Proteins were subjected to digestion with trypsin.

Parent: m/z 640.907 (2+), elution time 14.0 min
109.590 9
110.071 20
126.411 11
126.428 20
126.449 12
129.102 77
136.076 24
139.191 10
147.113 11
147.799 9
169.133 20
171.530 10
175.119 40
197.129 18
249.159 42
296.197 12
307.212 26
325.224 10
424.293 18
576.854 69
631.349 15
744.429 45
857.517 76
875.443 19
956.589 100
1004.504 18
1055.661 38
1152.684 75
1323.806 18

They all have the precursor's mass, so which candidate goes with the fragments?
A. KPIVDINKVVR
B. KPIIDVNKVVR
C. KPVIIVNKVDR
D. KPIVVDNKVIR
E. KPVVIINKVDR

Option E. Matched b and y ions stand at 3 for A, 3 for B, 6 for C, 4 for D and 9 for E.

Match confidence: high
Identified fragments: 169.13 [internal PV-28] | 175.12 [y1] | 197.13 [internal PV] | 296.20 [internal PVV] | 307.21 [b3-18] | 325.22 [b3] | 424.29 [b4] | 576.85 [y10^2] | 631.35 [y5] | 744.43 [y6] | 857.52 [y7] | 956.59 [y8] | 1055.66 [y9]